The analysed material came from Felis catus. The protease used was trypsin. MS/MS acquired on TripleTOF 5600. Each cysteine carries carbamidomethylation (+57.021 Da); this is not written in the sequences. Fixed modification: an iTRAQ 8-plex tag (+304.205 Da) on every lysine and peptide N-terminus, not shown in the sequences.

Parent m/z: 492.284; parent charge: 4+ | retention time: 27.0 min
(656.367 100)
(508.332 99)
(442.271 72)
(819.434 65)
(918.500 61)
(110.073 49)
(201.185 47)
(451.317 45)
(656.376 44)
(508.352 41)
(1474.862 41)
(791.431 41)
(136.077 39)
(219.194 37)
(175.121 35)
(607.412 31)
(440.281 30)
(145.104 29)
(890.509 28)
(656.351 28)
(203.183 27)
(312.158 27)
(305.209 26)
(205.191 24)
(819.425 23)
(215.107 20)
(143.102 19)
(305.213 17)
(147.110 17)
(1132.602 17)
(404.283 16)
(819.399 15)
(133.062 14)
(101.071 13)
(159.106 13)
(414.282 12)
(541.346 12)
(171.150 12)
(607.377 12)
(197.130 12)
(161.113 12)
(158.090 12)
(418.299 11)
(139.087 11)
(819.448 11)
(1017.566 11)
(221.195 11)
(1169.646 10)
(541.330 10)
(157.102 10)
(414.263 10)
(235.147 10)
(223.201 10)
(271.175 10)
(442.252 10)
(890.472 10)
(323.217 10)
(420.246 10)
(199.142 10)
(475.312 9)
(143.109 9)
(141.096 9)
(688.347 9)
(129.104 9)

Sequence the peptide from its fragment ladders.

The precursor sits at m/z 492.284 with charge 4+, so the neutral mass is 1965.107 Da.

y fragments, read from the C-terminus, starting with one water and one proton (19.018):
y1 451.317: +432.299 = K(+304.21)
y2 508.332: +57.015 = G
y3 607.412: +99.080 = V
From the last y ion up to MH+: 1358.70 = an open gap

The b series goes from the N-terminus, and its starting value is a proton (1.007):
b1 442.271: +441.264 = H with the terminal +304.21
b2 541.346: +99.075 = V
b3 656.367: +115.021 = D
b4 819.434: +163.067 = Y
b5 918.500: +99.066 = V
b6 1017.566: +99.066 = V
b7 1132.602: +115.036 = D

Given the precursor mass, the b ion at 1132.602 and the y ion at 607.412 break bonds that are 227.11 apart: tentatively L/I + N, or Q + V, order unknown

What the steps support is HVDYVVD[227.11 Da]VGK; they leave the rest open.

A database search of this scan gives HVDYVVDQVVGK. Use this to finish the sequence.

227.11 Da is QV, whose residues add up to 227.127.
Total: 1965.114 Da calculated, 1965.107 Da from the precursor.

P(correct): 99%
Peak labels: 101.071 -> Q immonium | 110.073 -> H immonium | 136.077 -> Y immonium | 271.175 -> b2 2+ | 305.213 -> tag ion | 414.282 -> a1 | 442.271 -> b1 | 451.317 -> y1 | 508.332 -> y2 | 541.346 -> b2 | 607.412 -> y3 | 656.367 -> b3 | 791.431 -> a4 | 819.434 -> b4 | 890.509 -> a5 | 918.500 -> b5 | 1017.566 -> b6 | 1132.602 -> b7